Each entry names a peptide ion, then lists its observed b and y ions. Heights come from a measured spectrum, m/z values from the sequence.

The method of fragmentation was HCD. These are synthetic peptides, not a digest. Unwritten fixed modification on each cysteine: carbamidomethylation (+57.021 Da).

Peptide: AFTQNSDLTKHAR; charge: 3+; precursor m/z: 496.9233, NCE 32
* 175.119 <16> "y(1)"
* 219.113 <35> "b(2)"
* 246.156 <15> "y(2)"
* 256.159 <3> "y(4)++"
* 306.682 <6> "y(5)++"
* 320.160 <5> "b(3)"
* 363.224 <16> "y(6)++"
* 383.215 <43> "y(3)"
* 420.738 <5> "y(7)++"
* 464.254 <18> "y(8)++"
* 511.310 <22> "y(4)"
* 521.275 <64> "y(9)++"
* 585.305 <28> "y(10)++"
* 612.358 <25> "y(5)"
* 635.829 <100> "y(11)++"
* 709.363 <6> "y(12)++"
* 725.442 <14> "y(6)"
* 840.469 <11> "y(7)"
* 927.501 <14> "y(8)"
* 1041.544 <28> "y(9)"

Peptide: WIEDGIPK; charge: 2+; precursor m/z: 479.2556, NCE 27
* 147.113 <6> "y(1)"
* 244.166 <100> "y(2)"
* 300.171 <14> "b(2)"
* 357.250 <1> "y(3)"
* 414.271 <11> "y(4)"
* 429.213 <1> "b(3)"
* 529.298 <13> "y(5)"
* 601.262 <2> "b(5)"
* 658.341 <90> "y(6)"
* 714.346 <2> "b(6)"
* 771.425 <43> "y(7)"

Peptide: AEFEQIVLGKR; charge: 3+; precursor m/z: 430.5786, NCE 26
* 175.119 <4> "y(1)"
* 201.087 <29> "b(2)"
* 237.163 <2> "y(4)++"
* 286.698 <2> "y(5)++"
* 343.240 <2> "y(6)++"
* 348.155 <1> "b(3)"
* 360.235 <12> "y(3)"
* 407.269 <12> "y(7)++"
* 471.790 <16> "y(8)++"
* 473.319 <19> "y(4)"
* 545.324 <100> "y(9)++"
* 572.388 <19> "y(5)"
* 605.257 <2> "b(5)"
* 609.846 <12> "y(10)++"
* 685.472 <10> "y(6)"
* 718.341 <1> "b(6)"
* 813.531 <9> "y(7)"
* 942.573 <2> "y(8)"

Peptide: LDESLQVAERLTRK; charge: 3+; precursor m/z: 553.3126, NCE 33
* 147.113 <2> "y(1)"
* 229.118 <35> "b(2)"
* 337.227 <2> "y(5)++"
* 358.161 <5> "b(3)"
* 401.748 <1> "y(6)++"
* 437.267 <7> "y(7)++"
* 445.193 <2> "b(4)"
* 486.801 <14> "y(8)++"
* 550.830 <24> "y(9)++"
* 607.372 <23> "y(10)++"
* 650.888 <58> "y(11)++"
* 673.447 <1> "y(5)"
* 715.410 <99> "y(12)++"
* 772.923 <100> "y(13)++"

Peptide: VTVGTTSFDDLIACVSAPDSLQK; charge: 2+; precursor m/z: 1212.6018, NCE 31
* 147.113 <3> "y(1)"
* 201.123 <11> "b(2)"
* 275.171 <10> "y(2)"
* 300.192 <1> "b(3)"
* 357.213 <3> "b(4)"
* 388.255 <5> "y(3)"
* 458.261 <3> "b(5)"
* 475.287 <23> "y(4)"
* 590.314 <2> "y(5)"
* 687.367 <100> "y(6)"
* 758.404 <25> "y(7)"
* 793.409 <1> "b(8)"
* 845.436 <44> "y(8)"
* 908.436 <4> "b(9)"
* 933.451 <2> "y(17)++"
* 944.505 <17> "y(9)"
* 1023.463 <6> "b(10)"
* 1104.535 <27> "y(10)"
* 1136.547 <4> "b(11)"
* 1175.573 <55> "y(11)"
* 1288.657 <21> "y(12)"
* 1401.741 <6> "y(13)"
* 1516.768 <6> "y(14)"
* 1631.795 <8> "y(15)"
* 1778.863 <3> "y(16)"
* 1865.895 <3> "y(17)"
* 1966.943 <2> "y(18)"